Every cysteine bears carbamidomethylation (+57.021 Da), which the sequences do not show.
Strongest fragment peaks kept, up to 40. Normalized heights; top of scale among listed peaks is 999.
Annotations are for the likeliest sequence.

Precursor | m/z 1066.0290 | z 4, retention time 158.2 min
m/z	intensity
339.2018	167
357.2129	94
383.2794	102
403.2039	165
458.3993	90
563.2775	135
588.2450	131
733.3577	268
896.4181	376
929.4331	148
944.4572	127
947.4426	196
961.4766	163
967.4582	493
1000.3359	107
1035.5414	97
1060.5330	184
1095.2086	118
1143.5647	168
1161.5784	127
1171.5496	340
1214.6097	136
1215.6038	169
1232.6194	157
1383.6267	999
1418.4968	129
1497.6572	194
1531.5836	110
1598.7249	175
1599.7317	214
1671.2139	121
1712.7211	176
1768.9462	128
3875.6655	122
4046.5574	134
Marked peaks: 403.2039 is y3, 733.3577 is y6, 896.4181 is y7, 967.4582 is y8, 1171.5496 is y10, 1383.6267 is y12, 1497.6572 is y13, 1598.7249 is y14, 357.2129 is b4, 947.4426 is b10, 1060.5330 is b11, 1161.5784 is b12, 1232.6194 is b13, 1712.7211 is y15-NH3, 339.2018 is b4-H2O, 929.4331 is b10-H2O, 1143.5647 is b12-H2O, 1214.6097 is b13-H2O, 1215.6038 is b13-H2O M+1, 1599.7317 is y14 M+1
Matches: {"IATAYGSDPALTAILNNMDIFLLIMTNPDGFAYTQTNNR": "highly likely"}
Elemental formula: C189H294N48O60S2
Mass error: -0.1 ppm
Matched intensity: 73%
Backbone bonds with an ion: 13 of 38
Protein: Carboxypeptidase A1 (CPA1, A0A671V097)
Position in protein: 209-247
Organism: Sparus aurata
Precursor neutral mass: 4260.087 Da
Order not fixed by the main ion series: I1-A4, Y5-A10, I14-M25, P28-D29, G30-F31, T34-T36, N37-R39

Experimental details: Sample: Sparus aurata. The sample: material: liver; trial: net handling; time: 45 days. Proteins were digested with trypsin. The peptides were measured on Q Exactive.